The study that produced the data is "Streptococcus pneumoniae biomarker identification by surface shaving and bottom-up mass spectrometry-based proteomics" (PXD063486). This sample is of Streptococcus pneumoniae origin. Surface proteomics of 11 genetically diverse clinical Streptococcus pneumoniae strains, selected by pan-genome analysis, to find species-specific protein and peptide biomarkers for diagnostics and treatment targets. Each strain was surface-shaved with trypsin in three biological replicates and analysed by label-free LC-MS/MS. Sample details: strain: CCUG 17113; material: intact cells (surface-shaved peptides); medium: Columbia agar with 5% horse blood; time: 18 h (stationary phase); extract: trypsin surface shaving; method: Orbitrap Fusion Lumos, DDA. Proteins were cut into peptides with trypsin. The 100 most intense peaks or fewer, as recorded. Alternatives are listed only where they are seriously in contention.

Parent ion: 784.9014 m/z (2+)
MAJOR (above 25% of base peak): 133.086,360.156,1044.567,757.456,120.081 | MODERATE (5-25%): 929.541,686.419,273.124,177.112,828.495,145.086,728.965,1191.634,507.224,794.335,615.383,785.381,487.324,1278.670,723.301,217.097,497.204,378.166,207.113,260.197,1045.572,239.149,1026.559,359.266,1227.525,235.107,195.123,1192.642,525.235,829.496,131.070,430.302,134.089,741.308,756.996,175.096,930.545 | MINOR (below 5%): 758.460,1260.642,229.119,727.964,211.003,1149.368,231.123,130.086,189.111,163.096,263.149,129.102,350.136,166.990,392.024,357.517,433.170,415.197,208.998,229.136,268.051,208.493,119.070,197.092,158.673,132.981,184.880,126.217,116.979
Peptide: (+42.01)-TFSFDTAAAQGAVIK, probability 99%
Modifications: acetylation on the N-terminus
Error: +0.0 ppm
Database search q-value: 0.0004
Precursor neutral mass: 1567.788 Da
Explained peaks:
360.16  b3-18
1044.57  y11
757.46  y8
120.08  immonium F
929.54  y10
686.42  y7
273.12  b2-18
828.50  y9
1191.63  y12
507.22  b4-18
794.34  b7-18
615.38  y6
487.32  y5
1278.67  y13
723.30  b6-18
217.10  int. FS-18
497.20  int. FSFD
378.17  b3
207.11  int. FS-28
260.20  y2
1045.57  y11+i
1026.56  y11-18
359.27  y3
235.11  int. FS
1192.64  y12+i
525.24  b4
829.50  y9+i
430.30  y4
741.31  b6
930.55  y10+i
758.46  y8+i
130.09  y1-17
129.10  y1-18
350.14  int. SFD